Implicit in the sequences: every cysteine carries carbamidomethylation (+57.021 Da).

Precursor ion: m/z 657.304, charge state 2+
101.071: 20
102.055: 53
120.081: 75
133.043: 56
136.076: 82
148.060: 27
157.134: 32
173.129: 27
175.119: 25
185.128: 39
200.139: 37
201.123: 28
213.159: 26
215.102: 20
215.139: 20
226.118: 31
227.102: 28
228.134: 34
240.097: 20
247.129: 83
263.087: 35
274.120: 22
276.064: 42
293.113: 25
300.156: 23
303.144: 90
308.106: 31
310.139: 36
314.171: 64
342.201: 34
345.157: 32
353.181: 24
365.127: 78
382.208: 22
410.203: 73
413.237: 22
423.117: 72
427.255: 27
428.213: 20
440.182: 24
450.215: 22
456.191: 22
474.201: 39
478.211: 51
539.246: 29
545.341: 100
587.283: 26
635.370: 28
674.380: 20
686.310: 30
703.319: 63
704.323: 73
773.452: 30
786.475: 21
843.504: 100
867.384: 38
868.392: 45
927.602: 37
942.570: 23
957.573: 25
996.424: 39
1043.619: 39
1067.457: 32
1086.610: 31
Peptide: EQLGEFYEALD (99%)
PTMs: none
Chemical formula: C59H84N12O22
Interpreted peaks: y2 (247.13), Imm-Y (136.08), Imm-F (120.08), b4-H2O (410.20), b6 (704.32), int EAL (314.17), a1 (102.06), b8 (996.42), b7 (867.38), b9 (1067.46), b6-H2O (686.31), b5-H2O (539.25), b3-H2O (353.18), int EFY (440.18), y3-H2O (300.16), b2-H2O (240.10), Imm-Q (101.07), b4 (428.21)

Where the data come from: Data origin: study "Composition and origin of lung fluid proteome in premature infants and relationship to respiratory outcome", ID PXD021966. The analysed material came from Homo sapiens. Sample details: material: tracheal aspirate; clinical group: intubated premature infant with lung injury. Proteins were proteolysed with trypsin. Instrument used: Q Exactive. Fragmentation used: HCD.